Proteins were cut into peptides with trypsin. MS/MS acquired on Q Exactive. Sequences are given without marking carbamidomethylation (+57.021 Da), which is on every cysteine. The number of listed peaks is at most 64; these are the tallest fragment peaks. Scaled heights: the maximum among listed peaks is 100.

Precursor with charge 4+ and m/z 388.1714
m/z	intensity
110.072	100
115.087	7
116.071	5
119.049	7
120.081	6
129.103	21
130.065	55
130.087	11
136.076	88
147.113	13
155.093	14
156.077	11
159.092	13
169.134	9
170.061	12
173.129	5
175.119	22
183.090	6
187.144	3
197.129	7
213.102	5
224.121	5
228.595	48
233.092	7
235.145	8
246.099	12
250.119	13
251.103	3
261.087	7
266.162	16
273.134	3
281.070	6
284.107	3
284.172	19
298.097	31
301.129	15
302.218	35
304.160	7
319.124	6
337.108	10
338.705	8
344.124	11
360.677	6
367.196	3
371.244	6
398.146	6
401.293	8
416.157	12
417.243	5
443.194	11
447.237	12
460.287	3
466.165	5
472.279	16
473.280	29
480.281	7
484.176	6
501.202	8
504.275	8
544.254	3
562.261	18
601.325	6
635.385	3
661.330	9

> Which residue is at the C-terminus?
K = lysine.

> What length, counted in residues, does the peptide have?
11 amino acid residues.

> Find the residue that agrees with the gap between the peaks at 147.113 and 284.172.
The spacing of 137.059 matches histidine (H), whose residue mass is 137.059.

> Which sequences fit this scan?
#1 HCWQNYVDYHK	very high, 99%

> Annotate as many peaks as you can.
110.07	immonium H
129.10	y1-H2O+
130.09	y1-NH3+
136.08	immonium Y
147.11	y1+
159.09	immonium W
224.12	y3++
266.16	y2-H2O+
284.17	y2+
298.10	b2+
416.16	DYH internal
447.24	y3+
466.17	b3-H2O+
484.18	b3+
544.25	y4-H2O+
562.26	y4+
661.33	y5+

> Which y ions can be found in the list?
y1, y2, y3, y4 and y5.

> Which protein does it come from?
Cytochrome c oxidase subunit 12, mitochondrial (cox-13, Q1K8U2), residues 29 to 39.